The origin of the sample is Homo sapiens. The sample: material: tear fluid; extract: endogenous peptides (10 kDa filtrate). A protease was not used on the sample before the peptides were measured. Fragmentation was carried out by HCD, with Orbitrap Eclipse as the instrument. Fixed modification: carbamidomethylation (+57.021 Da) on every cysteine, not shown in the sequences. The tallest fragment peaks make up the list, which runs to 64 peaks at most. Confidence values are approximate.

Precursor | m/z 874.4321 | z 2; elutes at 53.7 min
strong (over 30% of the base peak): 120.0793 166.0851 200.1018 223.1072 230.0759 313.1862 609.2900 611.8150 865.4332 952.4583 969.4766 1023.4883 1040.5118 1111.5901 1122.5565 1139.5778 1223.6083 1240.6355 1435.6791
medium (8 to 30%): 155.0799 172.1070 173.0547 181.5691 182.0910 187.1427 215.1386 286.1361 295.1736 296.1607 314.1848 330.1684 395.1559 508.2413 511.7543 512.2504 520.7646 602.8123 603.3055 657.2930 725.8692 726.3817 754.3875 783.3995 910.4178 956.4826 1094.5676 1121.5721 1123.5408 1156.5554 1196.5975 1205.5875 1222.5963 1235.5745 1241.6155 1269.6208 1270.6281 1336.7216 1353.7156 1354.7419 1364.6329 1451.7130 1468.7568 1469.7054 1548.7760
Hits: {"QAIAENRADAVTLDGGF": "99%"}
Formula: C74H118N22O27
Calculated mass: 1746.8537 Da
Mass error: -2.3 ppm
Backbone bonds with an ion: 13 of 16
Source protein: Lactotransferrin (LTF, P02788)
Protein's organism: Homo sapiens
Stretches of unproven order: Q1-A2, E5-N6, A8-D9
Peak annotations: Imm-F (120.08), y1 (166.09), a2 (172.11), int DG (173.05), b2-18 (182.09), int TL-28 (187.14), b2 (200.10), int TL (215.14), y2 (223.11), int DGG (230.08), b3-18 (295.17), b3-17 (296.16), b3 (313.19), int TLD (330.17), y4 (395.16), y5 (508.24), b10-18^2 (511.75), b10-17^2 (512.25), b10^2 (520.76), y6 (609.29), b12-18^2 (611.82), b14-18^2 (725.87), b15-18^2 (754.39), b7 (783.40), p-18^2 (865.43), b9-17 (952.46), b9 (969.48), b10-17 (1023.49), b10 (1040.51), a11 (1111.59), y11 (1121.57), b11-17 (1122.56), b11 (1139.58), b12-18 (1222.60), b12-17 (1223.61), b12 (1240.64), b13 (1353.72), y13 (1364.63), y14 (1435.68), b14-17 (1451.71), b14 (1468.76), y15 (1548.78)